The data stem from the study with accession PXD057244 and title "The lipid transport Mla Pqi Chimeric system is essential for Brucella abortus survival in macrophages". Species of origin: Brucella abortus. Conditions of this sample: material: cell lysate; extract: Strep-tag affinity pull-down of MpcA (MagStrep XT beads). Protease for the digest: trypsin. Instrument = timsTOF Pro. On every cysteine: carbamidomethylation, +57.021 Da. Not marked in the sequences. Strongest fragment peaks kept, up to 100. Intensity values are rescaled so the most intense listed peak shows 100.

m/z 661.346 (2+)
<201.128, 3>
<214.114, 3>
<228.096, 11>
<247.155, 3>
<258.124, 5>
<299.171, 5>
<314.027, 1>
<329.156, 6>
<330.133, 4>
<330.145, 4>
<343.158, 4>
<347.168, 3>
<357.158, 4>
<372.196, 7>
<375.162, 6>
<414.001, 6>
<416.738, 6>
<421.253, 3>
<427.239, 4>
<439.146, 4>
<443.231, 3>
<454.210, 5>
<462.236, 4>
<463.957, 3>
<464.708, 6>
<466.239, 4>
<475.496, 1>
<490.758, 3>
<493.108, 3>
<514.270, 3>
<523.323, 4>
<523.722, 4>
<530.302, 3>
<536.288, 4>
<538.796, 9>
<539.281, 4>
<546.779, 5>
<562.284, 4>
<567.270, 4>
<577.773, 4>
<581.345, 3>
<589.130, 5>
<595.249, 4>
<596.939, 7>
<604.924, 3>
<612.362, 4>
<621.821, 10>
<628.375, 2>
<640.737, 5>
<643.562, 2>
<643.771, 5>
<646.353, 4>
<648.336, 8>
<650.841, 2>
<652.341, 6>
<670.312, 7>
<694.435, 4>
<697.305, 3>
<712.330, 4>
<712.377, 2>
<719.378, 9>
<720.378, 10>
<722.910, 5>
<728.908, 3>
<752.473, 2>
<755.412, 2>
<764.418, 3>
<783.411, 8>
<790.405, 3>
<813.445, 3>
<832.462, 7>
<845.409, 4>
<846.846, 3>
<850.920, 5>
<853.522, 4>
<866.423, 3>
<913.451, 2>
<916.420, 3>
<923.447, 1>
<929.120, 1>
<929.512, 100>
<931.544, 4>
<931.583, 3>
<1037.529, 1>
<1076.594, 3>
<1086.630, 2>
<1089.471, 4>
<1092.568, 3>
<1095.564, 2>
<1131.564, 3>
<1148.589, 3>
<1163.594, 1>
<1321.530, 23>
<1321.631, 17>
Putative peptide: GTSFPLAMEGALK
Confidence: confident
Modifications: none
Theoretical neutral mass: 1320.6748 Da
Cleavages seen: 6 of 12
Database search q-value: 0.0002
Taxon: Brucella abortus
Order taken from the database: G1-T2, M8-K13
Assignments:
228.096 b3-H2O
375.162 b4-H2O
416.738 y8^2
538.796 y10^2
648.336 y6
652.341 precursor-H2O^2
719.378 y7
832.462 y8
916.420 b9-H2O
929.512 y9
1076.594 y10
1163.594 y11